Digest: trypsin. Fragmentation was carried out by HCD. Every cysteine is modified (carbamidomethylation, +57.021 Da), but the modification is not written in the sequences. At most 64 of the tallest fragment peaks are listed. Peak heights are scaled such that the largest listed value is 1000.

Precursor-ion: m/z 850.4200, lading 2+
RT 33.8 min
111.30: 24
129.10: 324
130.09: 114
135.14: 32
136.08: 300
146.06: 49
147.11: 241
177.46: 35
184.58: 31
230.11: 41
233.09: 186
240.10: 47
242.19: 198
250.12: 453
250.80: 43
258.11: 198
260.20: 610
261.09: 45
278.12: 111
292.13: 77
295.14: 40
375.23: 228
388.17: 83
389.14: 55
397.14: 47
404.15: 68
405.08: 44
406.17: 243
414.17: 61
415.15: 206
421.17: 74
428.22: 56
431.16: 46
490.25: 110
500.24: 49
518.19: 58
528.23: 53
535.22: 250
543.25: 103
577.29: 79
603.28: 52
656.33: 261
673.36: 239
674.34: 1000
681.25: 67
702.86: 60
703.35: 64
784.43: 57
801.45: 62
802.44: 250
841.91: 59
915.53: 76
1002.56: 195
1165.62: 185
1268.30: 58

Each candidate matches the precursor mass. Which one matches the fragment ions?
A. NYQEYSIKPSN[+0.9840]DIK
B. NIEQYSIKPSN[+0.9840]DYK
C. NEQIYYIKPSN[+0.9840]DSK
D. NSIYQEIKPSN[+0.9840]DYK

Answer: A
Matched b and y fragment ions: 13 for A, 1 for B, 1 for C and 1 for D.

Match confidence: secure
Fragment annotation: 129.10 y1-18, 130.09 y1-17, 136.08 Imm-Y, 147.11 y1, 230.11 internal QE-28, 240.10 internal QE-18, 242.19 y2-18, 250.12 a2, 258.11 internal QE, 260.20 y2, 261.09 b2-17, 278.12 b2, 292.13 internal YQ, 375.23 y3, 388.17 b3-18, 389.14 b3-17, 406.17 b3, 415.15 internal PSN[+0.9840]D, 421.17 internal YQE, 490.25 y4, 518.19 b4-17, 528.23 internal PSN[+0.9840]DI, 535.22 b4, 577.29 y5, 656.33 y6-18, 674.34 y6, 681.25 b5-17, 702.86 y12-18(2+), 703.35 y12-17(2+), 784.43 y7-18, 802.44 y7, 841.91 prec-17(2+), 915.53 y8, 1002.56 y9, 1165.62 y10